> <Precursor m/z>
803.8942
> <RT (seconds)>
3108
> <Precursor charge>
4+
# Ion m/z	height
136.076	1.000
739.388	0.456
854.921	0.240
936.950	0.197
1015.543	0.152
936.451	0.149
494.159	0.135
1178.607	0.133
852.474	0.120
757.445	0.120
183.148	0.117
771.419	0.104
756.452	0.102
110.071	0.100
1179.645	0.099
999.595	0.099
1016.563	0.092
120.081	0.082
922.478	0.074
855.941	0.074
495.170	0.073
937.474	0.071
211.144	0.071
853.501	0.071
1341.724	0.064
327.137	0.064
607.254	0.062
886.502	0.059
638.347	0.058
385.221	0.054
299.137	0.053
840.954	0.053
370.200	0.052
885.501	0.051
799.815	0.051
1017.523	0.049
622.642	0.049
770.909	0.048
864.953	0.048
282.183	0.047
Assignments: y3 +HTK at 385.221; y6 +PWA at 739.388; y6(2+) at 370.200; y7 +L at 852.474; y8 +Y at 1015.543; y9 +Y at 1178.607; b2 +PL at 211.144; b3 +A at 282.183; b12(2+) at 638.347; b16(2+) at 854.921; b17(2+) +Y at 936.451; a2 at 183.148; internal YY at 327.137; immonium H at 110.071; immonium F at 120.081; immonium Y at 136.076; b17(2+) isotope at 936.950
First choice: PLASTTQYSRAVFDGNYYYYLPWAHTK [high, 90%]
Modifications: none
Elemental formula: C152H210N36O42
Calculated mass: 3211.5403 Da
Error: +2.3 ppm
Explained intensity: 64%
Cleavages seen: 10 of 26
From protein: Myoferlin (MYOF, Q9NZM1)
Location: 612-638

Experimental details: Species: Homo sapiens. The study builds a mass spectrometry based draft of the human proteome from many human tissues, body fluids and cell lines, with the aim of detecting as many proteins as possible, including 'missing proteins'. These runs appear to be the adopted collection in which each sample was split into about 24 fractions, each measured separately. Enzymatic digestion was performed using trypsin. Spectra were acquired by HCD fragmentation.